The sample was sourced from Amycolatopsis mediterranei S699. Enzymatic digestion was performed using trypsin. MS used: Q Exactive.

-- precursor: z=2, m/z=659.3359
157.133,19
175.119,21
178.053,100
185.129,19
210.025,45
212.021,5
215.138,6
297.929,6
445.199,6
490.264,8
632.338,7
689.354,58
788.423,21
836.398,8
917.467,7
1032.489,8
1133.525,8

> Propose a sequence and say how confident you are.
ALTDEVGAAVTDR 99%

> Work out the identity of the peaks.
689.354 is y7+, 175.119 is y1+, 788.423 is y8+, 185.129 is b2+, 157.133 is a2+, 1133.525 is y11+, 1032.489 is y10+, 490.264 is y4+, 632.338 is y6+, 917.467 is y9+, 215.138 is internal LT

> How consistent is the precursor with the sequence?
Error 0.0 ppm vs. calculated m/z 659.3359.

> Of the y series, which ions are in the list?
y1, y4, y6, y7, y8, y9, y10 and y11.

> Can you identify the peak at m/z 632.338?
Ion: y6+. m/z: 632.338. Corresponds to the last 6 residues (AAVTDR), charge 1+.